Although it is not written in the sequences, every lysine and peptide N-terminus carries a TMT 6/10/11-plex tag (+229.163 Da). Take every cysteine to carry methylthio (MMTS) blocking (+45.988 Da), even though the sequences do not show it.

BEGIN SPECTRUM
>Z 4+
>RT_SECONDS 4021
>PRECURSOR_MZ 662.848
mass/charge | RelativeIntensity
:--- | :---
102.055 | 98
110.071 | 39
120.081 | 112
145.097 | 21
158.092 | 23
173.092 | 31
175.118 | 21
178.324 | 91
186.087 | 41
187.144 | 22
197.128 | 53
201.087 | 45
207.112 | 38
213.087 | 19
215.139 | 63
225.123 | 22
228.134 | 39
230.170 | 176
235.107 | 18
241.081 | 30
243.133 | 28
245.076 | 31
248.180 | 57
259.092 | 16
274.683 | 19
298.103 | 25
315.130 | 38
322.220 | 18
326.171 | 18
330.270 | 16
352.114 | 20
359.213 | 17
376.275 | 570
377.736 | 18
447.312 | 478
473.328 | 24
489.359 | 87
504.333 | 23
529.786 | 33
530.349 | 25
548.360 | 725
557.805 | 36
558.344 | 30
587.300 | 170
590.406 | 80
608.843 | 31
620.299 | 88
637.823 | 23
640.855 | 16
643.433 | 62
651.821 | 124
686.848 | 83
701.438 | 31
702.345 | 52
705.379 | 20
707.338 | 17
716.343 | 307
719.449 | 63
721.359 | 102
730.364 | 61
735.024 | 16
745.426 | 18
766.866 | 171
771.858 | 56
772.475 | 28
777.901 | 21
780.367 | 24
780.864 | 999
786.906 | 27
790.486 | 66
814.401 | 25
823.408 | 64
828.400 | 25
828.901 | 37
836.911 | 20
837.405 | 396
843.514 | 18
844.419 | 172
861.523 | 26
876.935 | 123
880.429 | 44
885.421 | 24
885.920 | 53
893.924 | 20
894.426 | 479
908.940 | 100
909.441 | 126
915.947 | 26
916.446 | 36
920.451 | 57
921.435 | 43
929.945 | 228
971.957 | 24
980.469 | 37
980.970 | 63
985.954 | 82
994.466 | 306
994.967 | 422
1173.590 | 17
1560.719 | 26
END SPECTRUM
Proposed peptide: ELTERAEDEEEINAELTAK
Confidence in the match: 99%
Alternatives: none found
Modifications: only the fixed ones
Calculated mass: 2647.3594 Da
Share of listed intensity explained: 73%
Taxon: Mus musculus
Order taken from the database: L2-E7
Annotation:
376.28 → y1+
447.31 → y2+
548.36 → y3+
274.68 → y3++
790.49 → y5+
861.52 → y6+
359.21 → b1+
529.79 → b7++
1173.59 → b8+
587.30 → b8++
651.82 → b9++
716.34 → b10++
1560.72 → b11+
780.86 → b11++
837.41 → b12++
894.43 → b13++
929.95 → b14++
994.47 → b15++
530.35 → y3-H2O+
643.43 → y4-H2O+
322.22 → y4-H2O++
772.48 → y5-H2O+
843.51 → y6-H2O+
786.91 → y12-H2O++
707.34 → b10-H2O++
771.86 → b11-H2O++
828.40 → b12-H2O++
885.42 → b13-H2O++
885.92 → b13-NH3++
921.44 → b14-NH3++
985.95 → b15-NH3++
145.10 → internal-TA-CO
158.09 → internal-NA-CO
173.09 → internal-TA
186.09 → internal-NA
187.14 → internal-LT-CO
197.13 → internal-LT-H2O
201.09 → internal-AE
215.14 → internal-LT
225.12 → internal-EI-H2O
228.13 → internal-IN
241.08 → internal-EE-H2O
243.13 → internal-EI
245.08 → internal-ED
259.09 → internal-EE
315.13 → internal-NAE
102.06 → E immonium
230.17 → whole tag
828.90 → b12-H2O++ M+1
994.97 → b15++ M+1

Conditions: Biological source: Mus musculus. Conditions of this sample: strain: C57BL/6J; material: quadriceps muscle; extract: TiO2 phosphopeptide enrichment (acetyl-lysine flow-through); sex: female; mixed groups: young, aged, aged + Corylin, pooled reference. Digest: trypsin. Data were collected on Orbitrap Fusion Lumos.